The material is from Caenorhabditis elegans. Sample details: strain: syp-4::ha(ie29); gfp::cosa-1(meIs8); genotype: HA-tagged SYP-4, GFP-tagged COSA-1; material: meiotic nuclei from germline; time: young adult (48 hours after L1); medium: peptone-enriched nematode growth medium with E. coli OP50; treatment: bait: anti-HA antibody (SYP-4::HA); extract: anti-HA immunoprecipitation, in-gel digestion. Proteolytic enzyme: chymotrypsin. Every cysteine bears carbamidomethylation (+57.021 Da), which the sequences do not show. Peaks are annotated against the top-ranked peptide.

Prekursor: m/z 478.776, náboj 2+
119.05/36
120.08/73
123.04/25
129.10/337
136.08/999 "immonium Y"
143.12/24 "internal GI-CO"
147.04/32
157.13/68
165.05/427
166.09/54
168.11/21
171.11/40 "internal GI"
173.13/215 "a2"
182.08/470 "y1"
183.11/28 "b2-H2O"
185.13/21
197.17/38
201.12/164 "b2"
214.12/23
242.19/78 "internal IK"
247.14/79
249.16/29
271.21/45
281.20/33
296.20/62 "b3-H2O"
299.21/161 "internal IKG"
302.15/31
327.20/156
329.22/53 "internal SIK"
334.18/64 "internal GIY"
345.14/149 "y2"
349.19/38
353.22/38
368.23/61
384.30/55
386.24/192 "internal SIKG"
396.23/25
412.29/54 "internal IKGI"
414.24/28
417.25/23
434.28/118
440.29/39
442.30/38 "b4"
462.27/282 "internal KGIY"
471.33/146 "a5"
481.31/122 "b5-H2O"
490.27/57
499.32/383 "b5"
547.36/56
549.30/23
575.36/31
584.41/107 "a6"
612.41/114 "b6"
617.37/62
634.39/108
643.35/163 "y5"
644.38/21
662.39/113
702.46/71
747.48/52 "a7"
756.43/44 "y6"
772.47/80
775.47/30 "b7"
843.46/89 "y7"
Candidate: ISIKGIYY
Probability: 99%
Protein match: Pescadillo homolog (lpd-7, Q95Y89)